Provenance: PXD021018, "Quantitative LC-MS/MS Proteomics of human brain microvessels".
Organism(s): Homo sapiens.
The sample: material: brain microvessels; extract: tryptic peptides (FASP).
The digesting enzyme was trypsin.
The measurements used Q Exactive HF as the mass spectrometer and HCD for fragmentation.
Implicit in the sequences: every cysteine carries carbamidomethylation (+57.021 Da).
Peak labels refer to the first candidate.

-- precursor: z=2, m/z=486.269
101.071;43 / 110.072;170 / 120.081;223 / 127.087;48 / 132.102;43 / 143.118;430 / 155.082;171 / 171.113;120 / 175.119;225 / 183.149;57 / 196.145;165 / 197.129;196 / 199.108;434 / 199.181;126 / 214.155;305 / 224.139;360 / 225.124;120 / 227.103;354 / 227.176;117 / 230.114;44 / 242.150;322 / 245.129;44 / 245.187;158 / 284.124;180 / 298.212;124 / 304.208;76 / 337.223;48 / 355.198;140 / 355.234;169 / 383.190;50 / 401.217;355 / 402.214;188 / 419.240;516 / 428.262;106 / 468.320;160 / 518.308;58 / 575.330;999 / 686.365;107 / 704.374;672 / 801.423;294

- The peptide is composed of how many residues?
  9 amino acid residues.

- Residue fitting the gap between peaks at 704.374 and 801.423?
  The residue matching the gap of 97.049 is proline (P), residue mass 97.053.

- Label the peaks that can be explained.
  175.12 is y1 +R; 419.24 is y3 +PF; 518.31 is y4 +V; 575.33 is y5 +G; 704.37 is y6 +E; 801.42 is y7 +P; 401.22 is y7 2+; 171.11 is b2 +GL; 402.21 is y3-NH3; 686.37 is y6-H2O; 143.12 is a2; 197.13 is int(VP); 199.11 is int(PE-CO); 227.10 is int(PE); 245.13 is int(PF); 284.12 is int(PEG); 383.19 is int(PEGV); 120.08 is imm F

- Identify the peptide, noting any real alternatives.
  {"GLPEGVPFR": "99%"}

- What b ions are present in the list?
  b2.

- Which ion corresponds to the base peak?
  Ion y5 is the peak at m/z 575.330: the last 5 residues (GVPFR), charge 1+.

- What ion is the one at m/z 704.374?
  m/z 704.374 is labelled y6, which refers to the last 6 residues (EGVPFR), charge 1+.

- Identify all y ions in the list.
  y1, y3, y4, y5, y6 and y7.